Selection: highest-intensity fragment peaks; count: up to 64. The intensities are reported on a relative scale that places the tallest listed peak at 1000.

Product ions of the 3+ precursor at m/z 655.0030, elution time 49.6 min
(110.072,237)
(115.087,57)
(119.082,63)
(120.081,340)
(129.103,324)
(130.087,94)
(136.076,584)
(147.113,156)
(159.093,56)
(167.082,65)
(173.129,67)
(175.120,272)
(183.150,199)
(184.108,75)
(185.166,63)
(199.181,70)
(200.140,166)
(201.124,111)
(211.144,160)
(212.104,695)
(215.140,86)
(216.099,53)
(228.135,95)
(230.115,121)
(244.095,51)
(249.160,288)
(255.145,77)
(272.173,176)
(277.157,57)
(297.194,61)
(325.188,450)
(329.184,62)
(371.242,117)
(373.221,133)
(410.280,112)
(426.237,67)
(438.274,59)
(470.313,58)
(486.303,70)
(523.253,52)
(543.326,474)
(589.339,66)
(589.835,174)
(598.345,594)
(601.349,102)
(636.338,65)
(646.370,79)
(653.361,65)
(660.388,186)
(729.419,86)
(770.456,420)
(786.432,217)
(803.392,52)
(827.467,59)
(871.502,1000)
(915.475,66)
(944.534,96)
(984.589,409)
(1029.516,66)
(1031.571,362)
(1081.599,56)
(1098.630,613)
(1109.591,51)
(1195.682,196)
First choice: TQVTVEYLNEGGAMVPVR 90% or TQVTVEYLNEGGAMVVPR 5%
Monoisotopic mass: 1961.9881 Da | Precursor mass error: -0.5 ppm | Bonds covered: 10 of 17 | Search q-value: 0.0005 | Observed mass: 1961.987 Da
Interpreted peaks, assuming the first:
(110.072,237) = ?
(115.087,57) = ?
(119.082,63) = ?
(120.081,340) = ?
(129.103,324) = ?
(130.087,94) = ?
(136.076,584) = imm. Y
(147.113,156) = ?
(159.093,56) = ?
(167.082,65) = ?
(173.129,67) = ?
(175.120,272) = y1
(183.150,199) = ?
(184.108,75) = ?
(185.166,63) = ?
(199.181,70) = ?
(200.140,166) = ?
(201.124,111) = ?
(211.144,160) = ?
(212.104,695) = b2-18
(215.140,86) = ?
(216.099,53) = ?
(228.135,95) = ?
(230.115,121) = b2
(244.095,51) = internal-EGG
(249.160,288) = ?
(255.145,77) = ?
(272.173,176) = ?
(277.157,57) = ?
(297.194,61) = ?
(325.188,450) = ?
(329.184,62) = b3
(371.242,117) = y3
(373.221,133) = ?
(410.280,112) = ?
(426.237,67) = ?
(438.274,59) = ?
(470.313,58) = y4
(486.303,70) = ?
(523.253,52) = ?
(543.326,474) = ?
(589.339,66) = ?
(589.835,174) = ?
(598.345,594) = ?
(601.349,102) = y5
(636.338,65) = ?
(646.370,79) = ?
(653.361,65) = ?
(660.388,186) = ?
(729.419,86) = y7
(770.456,420) = ?
(786.432,217) = y8
(803.392,52) = b7-18
(827.467,59) = ?
(871.502,1000) = ?
(915.475,66) = y9
(944.534,96) = ?
(984.589,409) = ?
(1029.516,66) = y10
(1031.571,362) = ?
(1081.599,56) = ?
(1098.630,613) = ?
(1109.591,51) = ?
(1195.682,196) = ?
Likely co-fragmented peptide: IPNITNLGLTPR/2 at m/z 654.89, with 211.14 [b2] | 272.17 [y2] | 325.19 [b3] | 373.22 [y3] | 438.27 [b4] | 486.30 [y4] | 543.33 [y5] | 653.36 [b6] | 770.46 [y7] | 871.50 [y8] | 984.59 [y9] | 1098.63 [y10] | 1195.68 [y11]

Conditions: Biological source: Triticum aestivum. Recorded for this sample: material: protoplasts; genotype: transient expression of TaSGT1-GFP; treatment: bait TaSGT1-GFP; time: 16 h after transfection; extract: immunoprecipitation eluate. Digest: trypsin. Peptides were fragmented with HCD.